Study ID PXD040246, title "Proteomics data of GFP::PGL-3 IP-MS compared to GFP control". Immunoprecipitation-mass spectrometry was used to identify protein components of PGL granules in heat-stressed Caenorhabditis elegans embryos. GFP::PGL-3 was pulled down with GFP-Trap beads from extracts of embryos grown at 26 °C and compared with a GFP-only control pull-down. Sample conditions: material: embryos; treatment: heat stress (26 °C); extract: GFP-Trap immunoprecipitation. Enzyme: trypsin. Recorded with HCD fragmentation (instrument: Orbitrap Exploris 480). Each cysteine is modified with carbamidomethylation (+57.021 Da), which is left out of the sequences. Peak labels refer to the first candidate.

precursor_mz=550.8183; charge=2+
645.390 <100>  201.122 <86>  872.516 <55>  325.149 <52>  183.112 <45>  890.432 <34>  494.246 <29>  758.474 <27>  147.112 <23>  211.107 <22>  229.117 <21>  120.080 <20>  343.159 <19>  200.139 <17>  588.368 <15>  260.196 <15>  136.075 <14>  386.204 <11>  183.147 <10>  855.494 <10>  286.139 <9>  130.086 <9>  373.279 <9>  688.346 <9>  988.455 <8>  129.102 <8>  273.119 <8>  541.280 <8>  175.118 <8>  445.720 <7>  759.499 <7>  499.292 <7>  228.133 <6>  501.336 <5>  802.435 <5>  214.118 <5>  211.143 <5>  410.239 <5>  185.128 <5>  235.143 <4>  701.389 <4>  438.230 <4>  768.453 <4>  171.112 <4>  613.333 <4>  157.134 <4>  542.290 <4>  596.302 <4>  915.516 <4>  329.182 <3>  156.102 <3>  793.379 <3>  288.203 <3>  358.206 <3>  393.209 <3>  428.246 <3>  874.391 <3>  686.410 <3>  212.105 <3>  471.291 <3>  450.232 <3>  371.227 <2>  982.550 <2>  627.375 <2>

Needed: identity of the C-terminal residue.
The residue is lysine (K).

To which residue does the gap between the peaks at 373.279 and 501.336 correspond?
Delta = 128.057; match: glutamine (Q) (residue mass 128.059).

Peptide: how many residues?
The peptide has 10 residues.

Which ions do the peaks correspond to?
y1 +K	147.112
y2 +L	260.196
y3 +L	373.279
y4 +Q	501.336
y5 +S	588.368
y6 +G	645.390
y7 +L	758.474
y8 +N	872.516
b2 +EV	229.117
b3 +N	343.159
y1-18	129.102
y1-17	130.086
y6-18	627.375
y7-17^2	371.227
y8-17	855.494
y8-17^2	428.246
b2-18	211.107
b3-18	325.149
b4-18	438.230
a2	201.122
LG internal	171.112
NL-28 internal	200.139
VN internal	214.118
NL internal	228.133
GSQ internal	273.119
SQL internal	329.182
LGSQ internal	386.204

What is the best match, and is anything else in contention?
1. EVNLGSQLLK (confident, 99%)